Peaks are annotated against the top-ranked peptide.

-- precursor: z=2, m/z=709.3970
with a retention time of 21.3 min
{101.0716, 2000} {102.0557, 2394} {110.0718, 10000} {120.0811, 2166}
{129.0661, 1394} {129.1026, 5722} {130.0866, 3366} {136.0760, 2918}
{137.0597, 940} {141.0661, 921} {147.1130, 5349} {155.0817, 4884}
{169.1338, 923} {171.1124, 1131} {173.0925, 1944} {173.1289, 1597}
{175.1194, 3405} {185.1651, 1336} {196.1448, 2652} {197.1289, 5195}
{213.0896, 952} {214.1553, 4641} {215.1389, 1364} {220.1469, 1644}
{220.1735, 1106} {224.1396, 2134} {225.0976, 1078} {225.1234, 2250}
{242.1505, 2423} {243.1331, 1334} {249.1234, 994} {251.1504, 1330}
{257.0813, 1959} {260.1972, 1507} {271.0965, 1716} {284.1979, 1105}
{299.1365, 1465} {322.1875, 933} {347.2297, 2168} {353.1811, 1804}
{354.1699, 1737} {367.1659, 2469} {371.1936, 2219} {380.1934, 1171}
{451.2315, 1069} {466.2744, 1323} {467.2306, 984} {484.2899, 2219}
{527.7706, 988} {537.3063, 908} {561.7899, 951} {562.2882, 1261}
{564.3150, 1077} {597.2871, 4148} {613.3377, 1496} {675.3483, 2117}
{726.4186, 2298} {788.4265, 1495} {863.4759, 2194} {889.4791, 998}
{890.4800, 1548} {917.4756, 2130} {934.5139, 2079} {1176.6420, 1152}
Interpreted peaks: 101.0716 -> a1+, 102.0557 -> Imm-E, 110.0718 -> Imm-H, 129.1026 -> y1-H2O+, 130.0866 -> y1-NH3+, 147.1130 -> y1+, 214.1553 -> a2+, 215.1389 -> int. LE-CO, 224.1396 -> b2-H2O+, 225.0976 -> int. HS, 225.1234 -> b2-NH3+, 242.1505 -> b2+, 243.1331 -> int. LE, 251.1504 -> int. HL, 260.1972 -> y2+, 322.1875 -> int. LAH, 347.2297 -> y3+, 353.1811 -> b3-H2O+, 354.1699 -> b3-NH3+, 371.1936 -> b3+, 380.1934 -> int. HLE, 451.2315 -> int. ELAH, 484.2899 -> y4+, 527.7706 -> b9-NH3++, 537.3063 -> b5-H2O+, 613.3377 -> y5+, 675.3483 -> b6-NH3+, 726.4186 -> y6+, 788.4265 -> b7-NH3+, 863.4759 -> y7+, 917.4756 -> b8-NH3+, 1176.6420 -> y10+
Call: QLELAHLEHSLK
Conf.: firm
Modified residues: none
Precursor error: +4.9 ppm
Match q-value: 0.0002
Protein's organism: Saccharomyces cerevisiae
Order not fixed by the main ion series: Q1-L2, L4-A5

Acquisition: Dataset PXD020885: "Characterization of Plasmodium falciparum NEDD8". Taxonomy: Saccharomyces cerevisiae. Enzyme: trypsin. For these measurements the instrument was Q Exactive HF and fragmentation was done by HCD.